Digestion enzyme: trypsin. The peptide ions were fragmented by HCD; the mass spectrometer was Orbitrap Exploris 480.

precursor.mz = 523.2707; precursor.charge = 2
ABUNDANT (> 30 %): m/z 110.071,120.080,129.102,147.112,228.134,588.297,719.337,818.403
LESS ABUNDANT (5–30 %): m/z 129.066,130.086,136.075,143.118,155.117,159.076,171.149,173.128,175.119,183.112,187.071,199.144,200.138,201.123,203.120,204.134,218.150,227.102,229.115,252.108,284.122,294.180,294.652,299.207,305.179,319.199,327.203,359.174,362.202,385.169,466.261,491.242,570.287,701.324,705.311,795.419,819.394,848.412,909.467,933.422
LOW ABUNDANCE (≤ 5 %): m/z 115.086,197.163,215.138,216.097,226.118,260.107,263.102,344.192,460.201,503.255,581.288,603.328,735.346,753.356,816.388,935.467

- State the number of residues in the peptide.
  11 residues.

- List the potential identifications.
  GAVVMPEGTGK - 0.99

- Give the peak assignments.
  m/z 129.066: b2
m/z 129.102: y1-H2O
m/z 130.086: y1-NH3
m/z 147.112: y1
m/z 159.076: GT internal
m/z 171.149: VV-CO internal
m/z 187.071: EG internal
m/z 199.144: VV internal
m/z 200.138: a3
m/z 204.134: y2
m/z 216.097: GTG internal
m/z 227.102: PE internal
m/z 228.134: b3
m/z 284.122: PEG internal
m/z 294.652: y6++
m/z 299.207: a4
m/z 305.179: y3
m/z 327.203: b4
m/z 344.192: y4-H2O
m/z 362.202: y4
m/z 385.169: PEGT internal
m/z 491.242: y5
m/z 570.287: y6-H2O
m/z 588.297: y6
m/z 701.324: y7-H2O
m/z 719.337: y7
m/z 818.403: y8

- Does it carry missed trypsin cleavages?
  No.